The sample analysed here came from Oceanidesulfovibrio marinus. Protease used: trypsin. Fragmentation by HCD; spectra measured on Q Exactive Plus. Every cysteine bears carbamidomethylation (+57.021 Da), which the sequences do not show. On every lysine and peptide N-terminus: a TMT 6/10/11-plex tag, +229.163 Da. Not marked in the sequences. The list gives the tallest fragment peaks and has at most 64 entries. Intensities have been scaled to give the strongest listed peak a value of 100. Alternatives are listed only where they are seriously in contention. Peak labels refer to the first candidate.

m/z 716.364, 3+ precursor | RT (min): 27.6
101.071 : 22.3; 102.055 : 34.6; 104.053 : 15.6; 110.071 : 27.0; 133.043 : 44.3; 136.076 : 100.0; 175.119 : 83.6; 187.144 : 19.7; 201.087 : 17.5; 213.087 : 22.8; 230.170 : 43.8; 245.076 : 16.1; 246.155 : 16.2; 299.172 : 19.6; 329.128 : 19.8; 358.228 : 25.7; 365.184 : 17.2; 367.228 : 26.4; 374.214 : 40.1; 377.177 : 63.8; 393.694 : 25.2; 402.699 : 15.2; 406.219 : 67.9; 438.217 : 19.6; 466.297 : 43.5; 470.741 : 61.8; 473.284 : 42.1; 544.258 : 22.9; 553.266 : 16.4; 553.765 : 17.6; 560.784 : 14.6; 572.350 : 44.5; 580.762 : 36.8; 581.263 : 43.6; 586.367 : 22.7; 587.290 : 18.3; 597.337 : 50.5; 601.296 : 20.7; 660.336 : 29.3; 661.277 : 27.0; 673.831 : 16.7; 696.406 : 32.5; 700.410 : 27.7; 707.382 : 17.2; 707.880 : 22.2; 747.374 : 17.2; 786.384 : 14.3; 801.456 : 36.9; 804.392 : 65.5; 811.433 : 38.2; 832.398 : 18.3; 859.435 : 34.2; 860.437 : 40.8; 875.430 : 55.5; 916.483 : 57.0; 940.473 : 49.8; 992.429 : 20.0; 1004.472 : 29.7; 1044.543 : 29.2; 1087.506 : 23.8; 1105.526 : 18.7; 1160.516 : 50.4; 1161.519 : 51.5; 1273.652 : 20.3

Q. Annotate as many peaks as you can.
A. 175.119: y_1 +R | 246.155: y_2 +A | 374.214: y_3 +Q | 473.284: y_4 +V | 586.367: y_5 +L | 700.410: y_6 +N | 801.456: y_7 +T | 916.483: y_8 +D | 1044.543: y_9 +Q | 367.228: b_1 +H | 466.297: b_2 +V | 597.337: b_3 +M | 299.172: b_3^2 | 696.406: b_4 +V | 811.433: b_5 +D | 406.219: b_5^2 | 940.473: b_6 +E | 470.741: b_6^2 | 832.398: y_14-H2O^2 | 245.076: internal DE | 101.071: immonium Q | 102.055: immonium E | 104.053: immonium M | 110.071: immonium H | 136.076: immonium Y | 230.170: cleaved tag

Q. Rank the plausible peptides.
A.
- HVMVDEYQDTNLVQAR (almost certain)

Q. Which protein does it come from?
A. DNA 3'-5' helicase (DQK91_10835, A0A6P1ZFX8), residues 222 to 237.

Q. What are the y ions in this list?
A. y1, y2, y3, y4, y5, y6, y7, y8 and y9.